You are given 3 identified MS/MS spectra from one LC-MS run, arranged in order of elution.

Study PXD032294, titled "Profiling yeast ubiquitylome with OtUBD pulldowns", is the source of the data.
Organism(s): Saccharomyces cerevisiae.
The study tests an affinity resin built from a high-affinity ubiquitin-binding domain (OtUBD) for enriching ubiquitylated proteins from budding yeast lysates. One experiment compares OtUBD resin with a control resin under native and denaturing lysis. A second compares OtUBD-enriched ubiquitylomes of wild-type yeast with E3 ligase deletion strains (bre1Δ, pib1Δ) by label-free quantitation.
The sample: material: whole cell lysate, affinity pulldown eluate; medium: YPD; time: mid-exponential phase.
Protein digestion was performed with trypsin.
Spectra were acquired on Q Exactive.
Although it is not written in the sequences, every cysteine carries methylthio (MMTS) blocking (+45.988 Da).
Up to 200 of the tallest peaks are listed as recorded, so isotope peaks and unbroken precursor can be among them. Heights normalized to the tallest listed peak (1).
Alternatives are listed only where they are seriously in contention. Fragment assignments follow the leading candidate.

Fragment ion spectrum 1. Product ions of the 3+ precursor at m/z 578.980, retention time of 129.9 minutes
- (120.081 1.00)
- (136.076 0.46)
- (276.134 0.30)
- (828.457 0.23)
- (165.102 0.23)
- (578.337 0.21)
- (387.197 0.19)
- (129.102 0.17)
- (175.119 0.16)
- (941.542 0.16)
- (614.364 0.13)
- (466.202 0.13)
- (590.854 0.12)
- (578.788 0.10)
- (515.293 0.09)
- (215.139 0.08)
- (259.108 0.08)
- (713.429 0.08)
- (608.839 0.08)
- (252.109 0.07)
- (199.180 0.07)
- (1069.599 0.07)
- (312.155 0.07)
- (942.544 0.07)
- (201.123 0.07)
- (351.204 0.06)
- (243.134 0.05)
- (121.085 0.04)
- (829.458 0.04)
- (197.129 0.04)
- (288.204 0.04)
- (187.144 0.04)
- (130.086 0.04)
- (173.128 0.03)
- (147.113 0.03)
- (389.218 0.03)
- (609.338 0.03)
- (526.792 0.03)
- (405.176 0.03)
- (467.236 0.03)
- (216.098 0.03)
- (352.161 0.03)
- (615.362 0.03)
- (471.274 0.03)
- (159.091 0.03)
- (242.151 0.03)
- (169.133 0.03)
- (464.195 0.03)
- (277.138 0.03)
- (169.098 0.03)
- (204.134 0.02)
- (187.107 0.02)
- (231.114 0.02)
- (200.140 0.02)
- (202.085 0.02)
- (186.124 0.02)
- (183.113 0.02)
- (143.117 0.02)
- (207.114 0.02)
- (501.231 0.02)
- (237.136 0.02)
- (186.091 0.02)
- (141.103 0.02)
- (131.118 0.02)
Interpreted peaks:
- 175.119: y1 +R
- 387.197: y3 +PD
- 515.293: y4 +K
- 614.364: y5 +V
- 713.429: y6 +V
- 828.457: y7 +D
- 941.542: y8 +I
- 471.274: y8^2
- 1069.599: y9 +Q
- 608.839: y10^2 +F
- 276.134: b2 +FQ
- 405.176: b3 +E
- 526.792: y9-NH3^2
- 259.108: b2-NH3
- 501.231: b4-NH3
- 215.139: internal-EL-CO
- 242.151: internal-QI
- 243.134: internal-EL
- 389.218: internal-LFQ
- 120.081: F immonium
- 121.085: F immonium isotope
- 277.138: b2 isotope
- 609.338: y10^2 isotope
- 615.362: y5 isotope
- 829.458: y7 isotope
- 942.544: y8 isotope
Top hit: FQELFQIDVVKPDR as its M+1 isotope
Assignment confidence: firm, 99%

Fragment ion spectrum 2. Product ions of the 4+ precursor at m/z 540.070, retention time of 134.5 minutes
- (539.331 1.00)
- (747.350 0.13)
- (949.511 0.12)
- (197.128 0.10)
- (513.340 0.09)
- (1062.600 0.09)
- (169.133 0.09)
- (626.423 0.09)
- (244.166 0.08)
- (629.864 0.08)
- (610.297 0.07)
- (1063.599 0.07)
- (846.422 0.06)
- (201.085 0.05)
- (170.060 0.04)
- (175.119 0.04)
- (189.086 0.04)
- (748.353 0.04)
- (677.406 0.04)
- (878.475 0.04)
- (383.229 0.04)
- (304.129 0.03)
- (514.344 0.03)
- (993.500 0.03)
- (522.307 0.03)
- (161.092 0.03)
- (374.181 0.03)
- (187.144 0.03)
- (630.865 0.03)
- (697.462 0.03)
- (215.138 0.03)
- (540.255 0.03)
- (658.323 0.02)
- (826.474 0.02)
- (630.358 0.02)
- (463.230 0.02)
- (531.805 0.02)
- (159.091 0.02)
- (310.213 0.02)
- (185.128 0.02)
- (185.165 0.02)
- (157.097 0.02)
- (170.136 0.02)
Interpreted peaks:
- 878.475: y7
- 949.511: y8 +A
- 1062.600: y9 +L
- 531.805: y9^2
- 629.864: y11^2 +PV
- 513.340: b5
- 626.423: b6 +L
- 697.462: b7 +A
- 383.229: b4-NH3
- 310.213: internal-PVL
- 514.344: b5 isotope
- 1063.599: y9 isotope
Top hit: KALSILAEAPVLASDRLPYK as its M+2 isotope
Assignment confidence: good, 90%

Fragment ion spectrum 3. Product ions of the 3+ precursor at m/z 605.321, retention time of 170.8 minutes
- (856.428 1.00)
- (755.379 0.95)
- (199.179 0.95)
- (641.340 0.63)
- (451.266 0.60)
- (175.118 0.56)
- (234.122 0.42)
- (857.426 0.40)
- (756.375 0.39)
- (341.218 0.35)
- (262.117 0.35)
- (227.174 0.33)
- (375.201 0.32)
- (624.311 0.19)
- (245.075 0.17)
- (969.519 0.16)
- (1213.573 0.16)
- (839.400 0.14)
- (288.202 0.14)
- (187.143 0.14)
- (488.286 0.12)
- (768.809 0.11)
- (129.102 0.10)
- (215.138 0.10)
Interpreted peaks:
- 175.118: y1 +R
- 288.202: y2 +I
- 451.266: y3 +Y
- 641.340: y4 +W(kyn)
- 755.379: y5 +N
- 856.428: y6 +T
- 969.519: y7 +L
- 1213.573: y9 +DE
- 227.174: b2 +LL
- 341.218: b3 +N
- 488.286: b4 +F
- 624.311: y4-NH3
- 839.400: y6-NH3
- 199.179: a2
- 187.143: internal-LT-CO
- 215.138: internal-LT
- 234.122: internal-NF-CO
- 245.075: internal-DE
- 262.117: internal-NF
- 375.201: internal-LNF
- 756.375: y5 isotope
- 857.426: y6 isotope
Top hit: LLNFIDELTNW(kyn)YIR
Assignment confidence: good, 90%